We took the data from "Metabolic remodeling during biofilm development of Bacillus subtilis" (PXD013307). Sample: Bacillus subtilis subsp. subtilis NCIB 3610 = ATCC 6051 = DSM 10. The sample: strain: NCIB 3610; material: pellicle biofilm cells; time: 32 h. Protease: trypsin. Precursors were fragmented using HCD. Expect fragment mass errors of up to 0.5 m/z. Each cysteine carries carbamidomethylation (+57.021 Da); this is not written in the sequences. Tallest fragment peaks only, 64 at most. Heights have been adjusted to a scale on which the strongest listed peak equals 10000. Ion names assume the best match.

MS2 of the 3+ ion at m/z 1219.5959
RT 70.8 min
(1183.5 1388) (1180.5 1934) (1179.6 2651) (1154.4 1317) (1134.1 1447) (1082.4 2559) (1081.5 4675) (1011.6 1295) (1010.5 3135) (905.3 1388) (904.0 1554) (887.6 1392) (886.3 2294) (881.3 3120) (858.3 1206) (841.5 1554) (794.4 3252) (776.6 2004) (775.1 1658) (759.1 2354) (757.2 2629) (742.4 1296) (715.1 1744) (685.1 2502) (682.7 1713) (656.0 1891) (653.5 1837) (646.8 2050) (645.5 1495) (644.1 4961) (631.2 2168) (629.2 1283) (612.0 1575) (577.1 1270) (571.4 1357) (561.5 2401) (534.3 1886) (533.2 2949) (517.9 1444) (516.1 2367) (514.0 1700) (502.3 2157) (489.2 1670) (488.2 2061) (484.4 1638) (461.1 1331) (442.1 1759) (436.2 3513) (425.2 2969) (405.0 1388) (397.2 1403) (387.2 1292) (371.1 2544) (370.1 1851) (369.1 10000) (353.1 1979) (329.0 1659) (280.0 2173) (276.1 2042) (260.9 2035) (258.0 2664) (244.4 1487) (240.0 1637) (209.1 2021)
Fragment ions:
502.3  y4
631.2  y5 +E
794.4  y6 +Y
881.3  y7 +S
1010.5  y8 +E
1081.5  y9 +A
1183.5  y20++
387.2  b3 +EPC
775.1  b6 +FQL
1179.6  b10
484.4  y4-H2O
209.1  b2-H2O
369.1  b3-H2O
516.1  b4-H2O
644.1  b5-H2O
886.3  b7-H2O
370.1  b3-H2O M+1
1011.6  y8 M+1
1082.4  y9 M+1
1180.5  b10 M+1
Possible identities:
* EPCFQLEAGFIAEQIQLMNDQIAESYEQVKK, highly likely, 90%
Chemical formula: C161H250N40O53S2 | Mass error: +3.3 ppm | Matched intensity: 41% | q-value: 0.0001 | From protein: Uncharacterized protein YslB (yslB, P42955) | Observed mass: 3655.766 Da | Order not fixed by the main ion series: E1-C3, F4-L6, E7-F10, A12-I22, Q28-K31